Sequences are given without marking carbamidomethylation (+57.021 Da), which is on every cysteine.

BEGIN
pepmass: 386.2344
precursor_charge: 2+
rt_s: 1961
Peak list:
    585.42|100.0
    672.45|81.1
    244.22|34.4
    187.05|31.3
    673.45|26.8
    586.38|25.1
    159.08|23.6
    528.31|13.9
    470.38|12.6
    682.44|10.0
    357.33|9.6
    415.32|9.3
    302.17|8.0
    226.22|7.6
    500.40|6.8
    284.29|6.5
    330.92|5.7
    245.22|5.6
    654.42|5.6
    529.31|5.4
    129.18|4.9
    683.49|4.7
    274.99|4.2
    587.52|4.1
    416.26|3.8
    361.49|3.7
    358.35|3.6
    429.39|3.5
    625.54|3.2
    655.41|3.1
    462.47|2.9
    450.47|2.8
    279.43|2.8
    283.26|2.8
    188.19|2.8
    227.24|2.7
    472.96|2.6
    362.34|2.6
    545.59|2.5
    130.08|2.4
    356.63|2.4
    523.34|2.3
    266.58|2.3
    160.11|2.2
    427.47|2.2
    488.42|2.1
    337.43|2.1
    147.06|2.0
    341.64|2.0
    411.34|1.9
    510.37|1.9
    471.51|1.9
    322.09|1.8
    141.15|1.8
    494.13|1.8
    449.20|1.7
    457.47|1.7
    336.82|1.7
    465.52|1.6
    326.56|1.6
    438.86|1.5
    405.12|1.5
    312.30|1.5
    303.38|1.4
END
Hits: {"VSDLIPK": "99%"}
Mass error: +0.6 ppm; Matched intensity: 77%; Order taken from the database: none
Explained peaks: y1-18 129.18; y1 147.06; a2 159.08; b2 187.05; y2-18 226.22; y2 244.22; b3 302.17; y3 357.33; b4 415.32; y4 470.38; y4 isotope 471.51; a5 500.40; b5 528.31; b5 isotope 529.31; y5 585.42; y5 isotope 586.38; b6 625.54; y6-18 654.42; y6 672.45; y6 isotope 673.45

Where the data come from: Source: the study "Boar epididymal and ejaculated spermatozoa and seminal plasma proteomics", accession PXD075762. Sampled organism(s): Sus scrofa domesticus. Experimental condition: strain: Pietrain; material: ejaculated spermatozoa; health: mature fertile; fraction: gel band 3; extract: SDS extraction, SDS-PAGE in-gel tryptic digest. Protease used: trypsin. The peptide ions were fragmented by CID; the mass spectrometer was LTQ Orbitrap Velos. Expect fragment mass errors of up to 0.5 m/z.